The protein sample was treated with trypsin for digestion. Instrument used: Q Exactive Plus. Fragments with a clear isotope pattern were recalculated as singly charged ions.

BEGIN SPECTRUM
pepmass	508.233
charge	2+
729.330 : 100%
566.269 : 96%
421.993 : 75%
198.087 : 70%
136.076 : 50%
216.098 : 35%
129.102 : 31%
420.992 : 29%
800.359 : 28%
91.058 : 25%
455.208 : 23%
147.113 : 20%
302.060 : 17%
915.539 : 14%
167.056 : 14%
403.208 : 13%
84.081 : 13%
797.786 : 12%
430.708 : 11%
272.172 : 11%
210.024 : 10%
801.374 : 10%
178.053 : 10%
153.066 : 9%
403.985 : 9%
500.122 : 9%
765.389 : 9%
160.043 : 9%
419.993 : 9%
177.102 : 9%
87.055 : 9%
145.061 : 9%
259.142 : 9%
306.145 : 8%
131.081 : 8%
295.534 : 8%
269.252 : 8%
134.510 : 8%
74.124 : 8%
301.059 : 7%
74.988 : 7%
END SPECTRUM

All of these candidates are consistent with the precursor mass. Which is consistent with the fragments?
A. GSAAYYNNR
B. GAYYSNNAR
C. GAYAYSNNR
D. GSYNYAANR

Option A, GSAAYYNNR. Per candidate, the matched b and y ions number 6 for A, 0 for B, 1 for C and 1 for D.

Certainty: very high
Annotation: 403.21 -> y(3), 566.27 -> y(4), 729.33 -> y(5), 800.36 -> y(6), 145.06 -> b(2), 216.10 -> b(3), 198.09 -> b(3)-H2O, 306.15 -> internal AAY, 87.06 -> immonium N, 136.08 -> immonium Y